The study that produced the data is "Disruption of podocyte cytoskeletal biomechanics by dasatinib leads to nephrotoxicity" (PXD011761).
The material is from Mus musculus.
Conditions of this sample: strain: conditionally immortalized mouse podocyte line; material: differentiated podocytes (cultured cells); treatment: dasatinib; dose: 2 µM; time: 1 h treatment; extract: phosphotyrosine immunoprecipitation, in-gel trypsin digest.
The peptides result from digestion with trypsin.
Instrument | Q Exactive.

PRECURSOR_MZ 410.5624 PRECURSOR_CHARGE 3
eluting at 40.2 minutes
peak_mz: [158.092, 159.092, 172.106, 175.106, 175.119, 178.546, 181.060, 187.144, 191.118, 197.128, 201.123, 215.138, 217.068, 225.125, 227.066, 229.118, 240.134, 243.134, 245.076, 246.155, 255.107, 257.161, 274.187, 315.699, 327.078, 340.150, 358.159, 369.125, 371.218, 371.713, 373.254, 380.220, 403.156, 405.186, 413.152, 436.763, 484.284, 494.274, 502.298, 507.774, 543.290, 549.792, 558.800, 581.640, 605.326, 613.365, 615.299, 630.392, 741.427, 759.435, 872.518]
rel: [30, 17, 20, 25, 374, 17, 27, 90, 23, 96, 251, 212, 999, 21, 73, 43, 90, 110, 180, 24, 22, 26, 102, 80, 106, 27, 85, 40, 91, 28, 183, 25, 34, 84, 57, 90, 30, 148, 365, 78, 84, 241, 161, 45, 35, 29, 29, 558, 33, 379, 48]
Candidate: IEDLEKEVVR - 0.99
Modifications: none
Molecular formula: C53H92N14O19
Matched intensity: 66%
Bond coverage: 9 of 9
Species: Mus musculus
Precursor neutral mass: 1228.665 Da
Assignments: 158.092 -> y1-NH3, 175.119 -> y1, 201.123 -> internal-DL-CO, 215.138 -> a2, 225.125 -> b2-H2O, 227.066 -> internal-ED-H2O, 229.118 -> internal-DL, 243.134 -> b2, 245.076 -> internal-ED, 257.161 -> y2-NH3, 274.187 -> y2, 315.699 -> y5++, 340.150 -> b3-H2O, 358.159 -> b3, 371.218 -> y6-H2O++, 373.254 -> y3, 380.220 -> y6++, 436.763 -> y7++, 484.284 -> y4-H2O, 494.274 -> y8++, 502.298 -> y4, 549.792 -> y9-H2O++, 558.800 -> y9++, 613.365 -> y5-NH3, 630.392 -> y5, 741.427 -> y6-H2O, 759.435 -> y6, 872.518 -> y7